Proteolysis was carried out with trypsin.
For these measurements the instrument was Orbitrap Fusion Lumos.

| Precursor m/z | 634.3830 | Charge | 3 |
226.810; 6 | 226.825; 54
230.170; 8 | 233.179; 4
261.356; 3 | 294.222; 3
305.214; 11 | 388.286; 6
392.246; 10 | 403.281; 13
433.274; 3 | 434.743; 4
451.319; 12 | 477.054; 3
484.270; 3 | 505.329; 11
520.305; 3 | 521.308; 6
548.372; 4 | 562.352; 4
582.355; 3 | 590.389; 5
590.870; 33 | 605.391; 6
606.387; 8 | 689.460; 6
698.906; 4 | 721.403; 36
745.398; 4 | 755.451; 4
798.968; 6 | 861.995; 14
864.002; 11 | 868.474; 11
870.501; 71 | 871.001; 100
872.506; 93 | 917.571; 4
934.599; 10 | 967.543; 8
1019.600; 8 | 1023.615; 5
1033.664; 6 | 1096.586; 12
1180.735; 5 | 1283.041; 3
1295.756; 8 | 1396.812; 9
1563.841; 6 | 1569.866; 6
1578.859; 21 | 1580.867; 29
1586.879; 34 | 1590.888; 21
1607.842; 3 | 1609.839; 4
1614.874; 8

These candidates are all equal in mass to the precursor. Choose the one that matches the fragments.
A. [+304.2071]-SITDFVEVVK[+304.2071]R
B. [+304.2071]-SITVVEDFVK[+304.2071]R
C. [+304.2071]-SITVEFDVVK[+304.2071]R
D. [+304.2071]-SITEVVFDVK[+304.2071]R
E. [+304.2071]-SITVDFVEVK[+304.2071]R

Which one? A, [+304.2071]-SITDFVEVVK[+304.2071]R. Matched b and y ion counts: 16 for A, 8 for B, 10 for C, 8 for D and 10 for E.

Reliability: firm, 99%
Annotated peaks:
305.214 intact tag
392.246 b1
403.281 y4 2+
505.329 b2
582.355 y7-NH3 2+
590.389 y2-NH3
590.870 y7 2+
689.460 y3-NH3
698.906 y9 2+
721.403 b4
755.451 y10 2+
864.002 b10 2+
868.474 b5
917.571 y5-NH3
934.599 y5
967.543 b6
1033.664 y6
1096.586 b7
1180.735 y7
1295.756 y8
1396.812 y9